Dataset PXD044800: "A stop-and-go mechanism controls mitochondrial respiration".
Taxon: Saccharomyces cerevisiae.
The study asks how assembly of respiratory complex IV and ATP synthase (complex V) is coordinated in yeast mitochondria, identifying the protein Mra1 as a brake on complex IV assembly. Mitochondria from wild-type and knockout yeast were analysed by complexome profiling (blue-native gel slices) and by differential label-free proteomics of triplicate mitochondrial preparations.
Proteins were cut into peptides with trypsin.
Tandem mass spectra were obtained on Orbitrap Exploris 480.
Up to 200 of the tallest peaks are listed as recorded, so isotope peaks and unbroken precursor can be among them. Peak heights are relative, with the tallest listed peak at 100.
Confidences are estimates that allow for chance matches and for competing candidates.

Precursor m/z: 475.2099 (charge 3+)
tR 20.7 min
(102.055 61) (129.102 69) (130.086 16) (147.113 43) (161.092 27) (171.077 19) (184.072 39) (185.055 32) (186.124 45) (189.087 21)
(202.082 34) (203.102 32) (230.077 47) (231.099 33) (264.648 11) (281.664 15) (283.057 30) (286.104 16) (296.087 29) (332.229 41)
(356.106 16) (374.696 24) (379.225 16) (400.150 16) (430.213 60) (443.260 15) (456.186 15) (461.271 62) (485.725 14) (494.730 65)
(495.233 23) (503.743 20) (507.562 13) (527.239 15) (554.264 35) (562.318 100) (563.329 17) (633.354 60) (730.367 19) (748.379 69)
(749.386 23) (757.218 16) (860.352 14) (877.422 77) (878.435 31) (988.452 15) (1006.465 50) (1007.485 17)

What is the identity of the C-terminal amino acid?
The residue is lysine (K).

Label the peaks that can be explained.
Imm-E: 102.06
y1-H2O+: 129.10
y1-NH3+: 130.09
y1+: 147.11
int ST-CO: 161.09
int ST-H2O: 171.08
int GK: 186.12
int ST: 189.09
a2+: 202.08
int TE-CO: 203.10
b2+: 230.08
int TE: 231.10
y5++: 281.66
y3+: 332.23
y7++: 374.70
b4-H2O+: 400.15
y8-H2O++: 430.21
y4-H2O+: 443.26
y4+: 461.27
y9-H2O++: 494.73
y9-H2O++ 13C: 495.23
y9++: 503.74
y10++: 554.26
y5+: 562.32
y6+: 633.35
y7-H2O+: 730.37
y7+: 748.38
y7+ 13C: 749.39
y8+: 877.42
y9-H2O+: 988.45
y9+: 1006.47

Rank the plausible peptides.
NDSTEEDATEGKK, 0.99